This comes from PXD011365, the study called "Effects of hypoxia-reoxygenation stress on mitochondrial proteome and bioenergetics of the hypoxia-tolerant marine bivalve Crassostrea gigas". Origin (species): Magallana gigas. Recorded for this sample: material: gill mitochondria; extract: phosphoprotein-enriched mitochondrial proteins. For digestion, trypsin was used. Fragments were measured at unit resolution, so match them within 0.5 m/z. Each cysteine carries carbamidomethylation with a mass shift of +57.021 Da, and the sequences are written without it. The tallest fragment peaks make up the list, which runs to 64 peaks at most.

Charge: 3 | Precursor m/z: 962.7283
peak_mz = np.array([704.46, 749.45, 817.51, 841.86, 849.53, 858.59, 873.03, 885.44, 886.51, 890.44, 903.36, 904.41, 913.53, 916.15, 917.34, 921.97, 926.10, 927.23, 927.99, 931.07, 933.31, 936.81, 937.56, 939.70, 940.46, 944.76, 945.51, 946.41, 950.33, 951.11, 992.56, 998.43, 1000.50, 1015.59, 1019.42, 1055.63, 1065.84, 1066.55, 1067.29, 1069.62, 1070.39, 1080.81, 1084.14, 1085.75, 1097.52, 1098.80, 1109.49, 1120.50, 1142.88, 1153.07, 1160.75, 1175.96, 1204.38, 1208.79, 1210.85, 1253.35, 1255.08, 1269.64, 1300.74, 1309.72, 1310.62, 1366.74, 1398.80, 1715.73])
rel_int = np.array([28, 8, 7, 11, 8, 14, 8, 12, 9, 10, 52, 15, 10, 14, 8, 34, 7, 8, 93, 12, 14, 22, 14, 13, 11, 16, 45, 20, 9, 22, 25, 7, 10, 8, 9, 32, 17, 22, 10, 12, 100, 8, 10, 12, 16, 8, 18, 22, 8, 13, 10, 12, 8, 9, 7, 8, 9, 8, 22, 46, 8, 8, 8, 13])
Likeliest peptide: FPGQQSGSNPPSQGQGGNFDDGDDDLYS (prob. 60%); none of these (prob. 40%)
Measured neutral mass: 2885.163 Da
Peaks accounted for: 903.36 (b9), 1000.50 (b10), 1097.52 (b11), 749.45 (b15(2+)), 936.81 (b19(2+)), 1080.81 (b22(2+)), 1253.35 (b25(2+)), 1309.72 (b26(2+)), 885.44 (b9-H2O), 927.99 (b19-H2O(2+)), 1300.74 (b26-H2O(2+)), 904.41 (b9 M+1)